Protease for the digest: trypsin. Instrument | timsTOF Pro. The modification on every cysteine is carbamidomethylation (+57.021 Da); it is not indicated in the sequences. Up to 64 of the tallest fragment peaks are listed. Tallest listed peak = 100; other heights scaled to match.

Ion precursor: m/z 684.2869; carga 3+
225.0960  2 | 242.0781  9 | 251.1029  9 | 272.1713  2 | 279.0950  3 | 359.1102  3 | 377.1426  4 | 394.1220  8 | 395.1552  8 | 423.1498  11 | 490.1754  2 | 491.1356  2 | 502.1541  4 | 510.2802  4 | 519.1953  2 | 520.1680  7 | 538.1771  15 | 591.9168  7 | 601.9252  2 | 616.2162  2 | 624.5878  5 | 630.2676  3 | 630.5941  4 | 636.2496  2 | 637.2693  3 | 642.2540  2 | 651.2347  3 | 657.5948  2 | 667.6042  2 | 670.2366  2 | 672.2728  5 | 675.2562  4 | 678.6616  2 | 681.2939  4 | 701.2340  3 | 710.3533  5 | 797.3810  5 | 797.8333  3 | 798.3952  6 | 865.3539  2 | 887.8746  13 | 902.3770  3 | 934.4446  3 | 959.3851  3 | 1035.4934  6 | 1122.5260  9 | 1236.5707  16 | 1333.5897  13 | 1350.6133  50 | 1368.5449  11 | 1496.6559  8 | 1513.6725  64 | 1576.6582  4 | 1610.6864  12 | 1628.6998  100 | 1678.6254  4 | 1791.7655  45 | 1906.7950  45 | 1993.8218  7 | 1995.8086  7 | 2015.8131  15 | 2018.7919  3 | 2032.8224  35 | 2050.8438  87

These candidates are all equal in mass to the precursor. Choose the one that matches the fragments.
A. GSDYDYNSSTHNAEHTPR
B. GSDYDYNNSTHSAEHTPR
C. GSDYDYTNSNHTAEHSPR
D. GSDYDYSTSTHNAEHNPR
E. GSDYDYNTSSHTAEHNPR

B: GSDYDYNNSTHSAEHTPR. b and y ions matched to peaks: 14 for A, 18 for B, 12 for C, 10 for D and 11 for E.

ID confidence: 99%
Assignments:
225.0960 → int(HS)
242.0781 → b3-H2O
251.1029 → int(DY-CO)
272.1713 → y2
279.0950 → int(DY)
394.1220 → int(DYD)
395.1552 → a4
423.1498 → b4
510.2802 → y4
520.1680 → b5-H2O
538.1771 → b5
701.2340 → b6
710.3533 → y6
797.3810 → y7
887.8746 → y15-NH3^2+
934.4446 → y8
1035.4934 → y9
1122.5260 → y10
1236.5707 → y11
1333.5897 → y12-NH3
1350.6133 → y12
1496.6559 → y13-NH3
1513.6725 → y13
1610.6864 → y14-H2O
1628.6998 → y14
1678.6254 → b15
1791.7655 → y15
1906.7950 → y16
1993.8218 → y17
2050.8438 → p